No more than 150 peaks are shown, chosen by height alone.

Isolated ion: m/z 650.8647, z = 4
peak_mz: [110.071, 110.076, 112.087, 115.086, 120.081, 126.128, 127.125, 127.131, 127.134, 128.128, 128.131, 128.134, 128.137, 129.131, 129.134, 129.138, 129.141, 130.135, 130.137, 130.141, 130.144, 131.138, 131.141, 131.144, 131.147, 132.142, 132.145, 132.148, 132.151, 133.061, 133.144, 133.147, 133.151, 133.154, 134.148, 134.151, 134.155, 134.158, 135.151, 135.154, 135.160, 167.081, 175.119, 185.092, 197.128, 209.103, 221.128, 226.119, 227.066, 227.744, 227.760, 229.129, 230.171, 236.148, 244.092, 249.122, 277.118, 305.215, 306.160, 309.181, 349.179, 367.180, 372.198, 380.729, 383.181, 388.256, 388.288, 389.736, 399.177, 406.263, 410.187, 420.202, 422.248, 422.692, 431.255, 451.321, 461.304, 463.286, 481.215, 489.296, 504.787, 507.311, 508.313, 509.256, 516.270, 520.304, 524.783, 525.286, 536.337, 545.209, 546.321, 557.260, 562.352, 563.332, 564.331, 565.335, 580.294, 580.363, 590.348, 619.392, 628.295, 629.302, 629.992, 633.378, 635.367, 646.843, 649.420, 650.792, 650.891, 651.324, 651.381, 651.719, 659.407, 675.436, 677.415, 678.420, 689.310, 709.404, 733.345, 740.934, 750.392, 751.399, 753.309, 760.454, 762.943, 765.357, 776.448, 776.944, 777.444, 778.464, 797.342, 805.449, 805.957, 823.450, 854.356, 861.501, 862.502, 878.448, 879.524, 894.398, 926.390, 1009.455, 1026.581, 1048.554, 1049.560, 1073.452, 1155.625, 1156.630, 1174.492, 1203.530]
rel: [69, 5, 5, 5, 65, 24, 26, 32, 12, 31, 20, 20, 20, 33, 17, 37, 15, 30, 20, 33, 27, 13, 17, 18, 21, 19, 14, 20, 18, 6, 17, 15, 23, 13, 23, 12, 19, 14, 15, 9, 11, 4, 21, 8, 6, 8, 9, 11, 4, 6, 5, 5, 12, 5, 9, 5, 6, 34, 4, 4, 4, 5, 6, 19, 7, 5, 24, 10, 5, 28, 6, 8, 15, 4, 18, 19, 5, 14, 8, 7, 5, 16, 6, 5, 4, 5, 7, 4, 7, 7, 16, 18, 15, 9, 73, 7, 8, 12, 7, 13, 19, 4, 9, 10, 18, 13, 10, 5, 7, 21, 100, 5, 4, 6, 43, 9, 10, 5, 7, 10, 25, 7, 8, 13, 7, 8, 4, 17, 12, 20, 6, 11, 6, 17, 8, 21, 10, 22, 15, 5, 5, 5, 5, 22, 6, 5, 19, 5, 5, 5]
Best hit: (tmtpro)-TTQDQLEK(tmtpro)PQNEEK(tmtpro), confident
Molecular formula: C93[13C]21H189N23[15N]6O38
Theoretical neutral mass: 2599.4275 Da
Error: +0.8 ppm
Intensity explained: 50%
Cleavages seen: 12 of 13
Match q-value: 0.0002
Protein: cAMP-dependent protein kinase inhibitor beta (PKIB, Q9C010)
Residues: 65-78
Protein's organism: Homo sapiens
Precursor neutral mass: 2599.430 Da
Residues whose order the peaks leave open: P9-Q10
Assignments:
| m/z | ion |
|---|---|
| 126.128 | reporter |
| 127.125 | reporter |
| 127.131 | reporter |
| 127.134 | reporter |
| 128.128 | reporter |
| 128.131 | reporter |
| 128.134 | reporter |
| 128.137 | reporter |
| 129.131 | reporter |
| 129.134 | reporter |
| 129.138 | reporter |
| 129.141 | reporter |
| 130.135 | reporter |
| 130.137 | reporter |
| 130.141 | reporter |
| 130.144 | reporter |
| 131.138 | reporter |
| 131.141 | reporter |
| 131.144 | reporter |
| 131.147 | reporter |
| 132.142 | reporter |
| 132.145 | reporter |
| 132.148 | reporter |
| 132.151 | reporter |
| 133.144 | reporter |
| 133.147 | reporter |
| 133.151 | reporter |
| 133.154 | reporter |
| 134.148 | reporter |
| 134.151 | reporter |
| 134.155 | reporter |
| 134.158 | reporter |
| 135.151 | reporter |
| 135.154 | reporter |
| 135.160 | reporter |
| 305.215 | cleaved tag |
| 406.263 | b1 |
| 451.321 | y1 |
| 489.296 | b2-H2O |
| 507.311 | b2 |
| 508.313 | b2 isotope |
| 516.270 | y6-NH3++ |
| 524.783 | y6++ |
| 525.286 | y6++ isotope |
| 562.352 | y2-H2O |
| 563.332 | y2-NH3 |
| 580.363 | y2 |
| 635.367 | b3 |
| 659.407 | internal EK(tmtpro)P |
| 675.436 | internal LEK(tmtpro) |
| 709.404 | y3 |
| 740.934 | y7++ |
| 750.392 | b4 |
| 751.399 | b4 isotope |
| 776.944 | b8++ |
| 777.444 | b8++ isotope |
| 805.449 | y8++ |
| 805.957 | y8++ isotope |
| 823.450 | y4 |
| 878.448 | b5 |
| 1048.554 | y6 |
| 1049.560 | y6 isotope |

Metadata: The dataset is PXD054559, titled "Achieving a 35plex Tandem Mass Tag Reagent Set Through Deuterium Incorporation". Source species: Homo sapiens. Recorded for this sample: material: cells. Enzyme: trypsin. The method of fragmentation was HCD.